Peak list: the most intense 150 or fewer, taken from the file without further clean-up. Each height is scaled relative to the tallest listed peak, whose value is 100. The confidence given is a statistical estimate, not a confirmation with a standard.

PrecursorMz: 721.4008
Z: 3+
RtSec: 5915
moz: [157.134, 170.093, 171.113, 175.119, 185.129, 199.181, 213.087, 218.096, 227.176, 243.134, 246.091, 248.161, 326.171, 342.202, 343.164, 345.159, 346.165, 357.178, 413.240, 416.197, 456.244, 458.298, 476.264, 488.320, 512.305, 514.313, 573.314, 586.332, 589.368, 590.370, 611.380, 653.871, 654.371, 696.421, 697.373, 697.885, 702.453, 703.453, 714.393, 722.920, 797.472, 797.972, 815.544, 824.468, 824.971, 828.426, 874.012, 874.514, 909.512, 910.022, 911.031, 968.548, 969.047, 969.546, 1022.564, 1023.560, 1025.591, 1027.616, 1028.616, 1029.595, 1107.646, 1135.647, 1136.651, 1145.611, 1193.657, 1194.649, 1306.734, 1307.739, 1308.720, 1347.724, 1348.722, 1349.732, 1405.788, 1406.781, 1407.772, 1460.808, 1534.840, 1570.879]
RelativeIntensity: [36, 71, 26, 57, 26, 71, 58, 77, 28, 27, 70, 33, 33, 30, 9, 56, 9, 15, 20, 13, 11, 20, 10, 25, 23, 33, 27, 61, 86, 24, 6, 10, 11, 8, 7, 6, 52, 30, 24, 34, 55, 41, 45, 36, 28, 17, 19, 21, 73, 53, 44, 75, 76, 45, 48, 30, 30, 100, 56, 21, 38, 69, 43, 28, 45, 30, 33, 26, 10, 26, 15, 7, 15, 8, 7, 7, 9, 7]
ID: NMVAVLEVISSLERYPITK
Certainty: 99%
Close rivals: nothing close
Modifications: none | Molecular formula: C97H164N24O29S | Calculated mass: 2161.1817 Da | Error: -0.5 ppm | Share of listed intensity explained: 27% | Bond coverage: 10 of 18 | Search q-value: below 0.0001 | From protein: Mediator of RNA polymerase II transcription subunit 26 (Med26, Q7TN02) | Taxon: Mus musculus | Observed mass: 2161.181 Da | Order not shown by the fragments: N1-M2, S10-Y15, P16-I17, T18-K19
Annotated peaks: y2 = 248.161, y4 = 458.298, y10 = 1193.657, y11 = 1306.734, y11²⁺ = 653.871, y12 = 1405.788, y13 = 1534.840, y14²⁺ = 824.468, y15²⁺ = 874.012, y16²⁺ = 909.512, b2 = 246.091, b3 = 345.159, b4 = 416.197, a2 = 218.096, int(VLE) = 342.202, int(AVLE) = 413.240, b3 isotope = 346.165, y11²⁺ isotope = 654.371, y14²⁺ isotope = 824.971, y15²⁺ isotope = 874.514, y16²⁺ isotope = 910.022, y11 isotope = 1307.739, y12 isotope = 1406.781

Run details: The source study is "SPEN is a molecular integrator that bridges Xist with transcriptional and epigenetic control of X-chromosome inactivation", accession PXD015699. Species: Mus musculus. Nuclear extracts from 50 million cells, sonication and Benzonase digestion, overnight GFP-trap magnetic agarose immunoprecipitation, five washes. The sample: material: nuclear extract; extract: GFP-trap immunoprecipitate. The peptides result from digestion with trypsin. Instrument = Q Exactive HF-X; fragmentation = HCD.